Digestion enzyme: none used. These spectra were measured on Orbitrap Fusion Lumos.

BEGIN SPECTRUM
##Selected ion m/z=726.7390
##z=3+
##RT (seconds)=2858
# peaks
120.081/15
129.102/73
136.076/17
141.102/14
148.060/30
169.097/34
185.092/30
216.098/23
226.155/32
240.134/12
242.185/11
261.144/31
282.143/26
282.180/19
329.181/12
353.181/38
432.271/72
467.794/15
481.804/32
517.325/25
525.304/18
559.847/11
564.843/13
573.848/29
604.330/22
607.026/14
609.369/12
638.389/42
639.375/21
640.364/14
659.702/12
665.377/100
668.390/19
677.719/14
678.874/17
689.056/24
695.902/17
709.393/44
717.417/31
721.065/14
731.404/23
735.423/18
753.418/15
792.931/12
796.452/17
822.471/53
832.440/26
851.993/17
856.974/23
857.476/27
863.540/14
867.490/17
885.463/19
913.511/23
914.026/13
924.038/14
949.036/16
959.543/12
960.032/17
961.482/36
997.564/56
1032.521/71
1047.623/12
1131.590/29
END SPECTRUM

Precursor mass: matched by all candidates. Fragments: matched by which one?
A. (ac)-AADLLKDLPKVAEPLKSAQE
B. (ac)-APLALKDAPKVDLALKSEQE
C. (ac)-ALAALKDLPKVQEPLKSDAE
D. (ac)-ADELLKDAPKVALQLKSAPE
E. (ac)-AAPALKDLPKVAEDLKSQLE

Choice E, (ac)-AAPALKDLPKVAEDLKSQLE. How many b and y ions match? 4 for A, 7 for B, 1 for C, 1 for D and 26 for E.

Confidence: 99%
Assignments: {"b13-NH3++": 665.38, "y9": 1032.52, "y18++": 997.56, "b8": 822.47, "b7": 709.39, "internal-PALKDL": 638.39, "b4": 353.18, "y8": 961.48, "internal-AP": 169.10, "internal-PK": 226.16, "y6": 717.42, "y2": 261.14, "b2": 185.09, "y1": 148.06, "y10": 1131.59, "b11++": 573.85, "y15++ isotope": 857.48, "y7": 832.44, "b3": 282.14, "y19+++": 689.06, "b14++": 731.40, "y15++": 856.97, "internal-SQ": 216.10, "y16++": 913.51, "y5": 604.33, "internal-PAL": 282.18, "y13++": 735.42, "internal-PALKD": 525.30, "y12++": 678.87, "b16++": 851.99, "y17++": 949.04, "internal-AP-CO": 141.10, "prec-NH3+++": 721.07, "b11-H2O++": 564.84, "b18++": 959.54, "internal-SQL": 329.18, "b10": 1047.62, "internal-APA": 240.13, "b12++": 609.37, "y14++": 792.93, "internal-LK": 242.19}